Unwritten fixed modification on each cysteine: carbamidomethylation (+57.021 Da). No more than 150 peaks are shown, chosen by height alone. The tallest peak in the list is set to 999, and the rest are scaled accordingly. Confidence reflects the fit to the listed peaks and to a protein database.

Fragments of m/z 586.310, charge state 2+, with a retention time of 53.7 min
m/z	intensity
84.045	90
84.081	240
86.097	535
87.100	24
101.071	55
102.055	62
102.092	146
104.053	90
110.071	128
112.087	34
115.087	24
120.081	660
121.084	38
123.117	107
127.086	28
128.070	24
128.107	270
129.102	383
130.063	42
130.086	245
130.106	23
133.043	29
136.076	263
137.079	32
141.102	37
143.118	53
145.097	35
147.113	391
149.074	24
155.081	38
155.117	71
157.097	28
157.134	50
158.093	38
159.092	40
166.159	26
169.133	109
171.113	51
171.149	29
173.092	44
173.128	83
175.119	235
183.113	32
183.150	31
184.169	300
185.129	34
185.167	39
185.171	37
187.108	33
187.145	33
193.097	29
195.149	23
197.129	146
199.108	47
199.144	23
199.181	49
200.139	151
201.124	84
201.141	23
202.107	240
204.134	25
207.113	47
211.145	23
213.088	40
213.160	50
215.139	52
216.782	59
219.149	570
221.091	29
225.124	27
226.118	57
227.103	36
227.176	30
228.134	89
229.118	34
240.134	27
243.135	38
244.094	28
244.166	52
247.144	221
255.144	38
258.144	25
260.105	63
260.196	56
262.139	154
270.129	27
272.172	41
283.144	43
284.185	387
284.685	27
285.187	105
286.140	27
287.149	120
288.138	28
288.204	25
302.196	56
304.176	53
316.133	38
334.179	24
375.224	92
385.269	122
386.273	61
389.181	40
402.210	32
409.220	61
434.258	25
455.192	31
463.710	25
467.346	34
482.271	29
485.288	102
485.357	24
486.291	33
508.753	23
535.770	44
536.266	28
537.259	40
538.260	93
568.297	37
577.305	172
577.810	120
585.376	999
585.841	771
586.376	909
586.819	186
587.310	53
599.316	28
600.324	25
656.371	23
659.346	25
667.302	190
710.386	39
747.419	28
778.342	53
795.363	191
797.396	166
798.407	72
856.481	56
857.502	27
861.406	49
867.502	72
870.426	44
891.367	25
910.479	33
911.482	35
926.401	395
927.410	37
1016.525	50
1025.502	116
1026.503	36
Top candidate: (ac)-LCLRPDIDK, 0.90
Theoretical neutral mass: 1170.6067 Da
Labelled peaks: 147.113 -> y1, 262.139 -> y2, 375.224 -> y3, 856.481 -> y7, 1016.525 -> y8, 508.753 -> y8²⁺, 316.133 -> b2, 797.396 -> b6, 910.479 -> b7, 1025.502 -> b8, 129.102 -> y1-H2O, 130.086 -> y1-NH3, 568.297 -> b4-NH3, 128.107 -> a1, 288.138 -> a2, 577.305 -> p-H2O²⁺, 482.271 -> LRPD internal, 84.081 -> imm. K-NH3, 86.097 -> imm. L/I, 112.087 -> imm. R-NH3, 133.043 -> imm. C(cam), 87.100 -> imm. L/I 13C, 130.106 -> y1-H2O 13C, 577.810 -> p-H2O²⁺ 13C, 911.482 -> b7 13C, 1026.503 -> b8 13C

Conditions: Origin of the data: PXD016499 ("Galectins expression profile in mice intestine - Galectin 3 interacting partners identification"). Sample source (organism): Mus musculus. Recorded for this sample: strain: C57BL/6; material: jejunum enterocytes. Protease used: trypsin. Ions fragmented via HCD.